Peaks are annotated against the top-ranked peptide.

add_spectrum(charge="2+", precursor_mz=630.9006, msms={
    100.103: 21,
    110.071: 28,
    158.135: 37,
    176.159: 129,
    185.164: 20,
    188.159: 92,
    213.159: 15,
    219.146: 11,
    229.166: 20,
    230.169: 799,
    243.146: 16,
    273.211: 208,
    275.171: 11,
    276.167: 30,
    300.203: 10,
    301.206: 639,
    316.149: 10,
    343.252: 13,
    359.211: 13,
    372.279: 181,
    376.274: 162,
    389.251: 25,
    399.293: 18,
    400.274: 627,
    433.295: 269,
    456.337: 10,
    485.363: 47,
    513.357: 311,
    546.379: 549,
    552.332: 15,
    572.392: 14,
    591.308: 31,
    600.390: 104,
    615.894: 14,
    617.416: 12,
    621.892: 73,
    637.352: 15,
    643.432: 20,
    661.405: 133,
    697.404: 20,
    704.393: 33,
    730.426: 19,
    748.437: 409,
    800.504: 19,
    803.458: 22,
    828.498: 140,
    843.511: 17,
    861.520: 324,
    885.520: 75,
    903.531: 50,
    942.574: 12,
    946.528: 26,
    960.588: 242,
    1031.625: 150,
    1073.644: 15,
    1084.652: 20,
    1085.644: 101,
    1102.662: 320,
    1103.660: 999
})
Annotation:
376.274: y1 +K[+229.1629]
433.295: y2 +G
546.379: y3 +L
661.405: y4 +D
748.437: y5 +S
861.520: y6 +I
960.588: y7 +V
301.206: b1 +[+229.1629]-A
400.274: b2 +V
513.357: b3 +I
600.390: b4 +S
828.498: b6 +DL
885.520: b7 +G
730.426: y5-H2O
843.511: y6-H2O
942.574: y7-H2O
697.404: b5-H2O
273.211: a1
372.279: a2
485.363: a3
572.392: a4
800.504: a6
621.892: precursor-H2O^2
185.164: VI-CO internal
213.159: VI internal
316.149: ISD internal
230.169: intact tag
Leading candidate: [+229.1629]-AVISDLGK[+229.1629]
Match confidence: confident
Mods: a TMT 6/10/11-plex tag on the N-terminus and a TMT 6/10/11-plex tag on K8
Calculated mass: 1259.7855 Da
Error: +0.9 ppm
Matched intensity: 70%
Neutral mass: 1259.787 Da
Residues the ladder does not order: none

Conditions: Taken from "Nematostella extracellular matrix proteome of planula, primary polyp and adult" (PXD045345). Species of origin: Nematostella vectensis. Proteins were proteolysed with trypsin. Which instrument? Q Exactive.